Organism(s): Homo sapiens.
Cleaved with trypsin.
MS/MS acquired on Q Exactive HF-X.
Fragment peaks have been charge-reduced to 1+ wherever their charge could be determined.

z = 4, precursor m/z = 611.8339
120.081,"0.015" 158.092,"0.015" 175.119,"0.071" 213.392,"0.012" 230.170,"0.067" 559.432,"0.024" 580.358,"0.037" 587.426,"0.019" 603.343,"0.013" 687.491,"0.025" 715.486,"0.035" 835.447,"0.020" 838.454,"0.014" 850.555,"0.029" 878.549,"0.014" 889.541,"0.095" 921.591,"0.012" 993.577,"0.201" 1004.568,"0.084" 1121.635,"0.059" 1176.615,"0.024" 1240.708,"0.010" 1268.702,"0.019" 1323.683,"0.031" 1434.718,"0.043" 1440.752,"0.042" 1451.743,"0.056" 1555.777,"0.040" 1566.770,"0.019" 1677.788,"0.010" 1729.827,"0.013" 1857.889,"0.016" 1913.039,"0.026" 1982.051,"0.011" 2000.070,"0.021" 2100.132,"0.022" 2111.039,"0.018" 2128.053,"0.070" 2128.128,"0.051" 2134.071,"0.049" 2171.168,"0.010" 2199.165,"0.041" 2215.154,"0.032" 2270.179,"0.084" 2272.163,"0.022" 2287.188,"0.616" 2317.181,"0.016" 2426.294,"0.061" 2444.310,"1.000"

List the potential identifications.
(tmt)-K(tmt)QYDQFGDDK(tmt)SQAAR
P(correct): 0.99

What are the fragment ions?
2444.310 is prec, 993.577 is b4, 889.541 is y6, 1004.568 is y7, 175.119 is y1, 230.170 is cleaved tag, 1121.635 is b5, 1451.743 is y11, 2128.128 is b12, 1434.718 is y11-NH3, 1440.752 is b8, 2199.165 is b13, 1555.777 is b9, 715.486 is b2, 1323.683 is y10, 850.555 is a3, 1913.039 is b10, 687.491 is a2, 559.432 is a1, 1176.615 is y9, 2100.132 is a12, 2000.070 is b11, 1566.770 is y12, 587.426 is b1, 1268.702 is b6, 1857.889 is y14, 120.081 is Imm-F, 158.092 is y1-NH3, 878.549 is b3, 1729.827 is y13, 1982.051 is b11-H2O, 1240.708 is a6, 2171.168 is a13

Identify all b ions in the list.
b1, b2, b3, b4, b5, b6, b8, b9, b10, b11, b12 and b13.

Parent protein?
DnaJ homolog subfamily B member 12 (DNAJB12, Q9NXW2), residues 168 to 182.

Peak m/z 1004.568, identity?
The peak at m/z 1004.568 is the ion y7, which here means the last 7 residues (DKSQAAR), charge 1+.

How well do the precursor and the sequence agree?
Against the calculated m/z of 611.8339, the error is 0.0 ppm.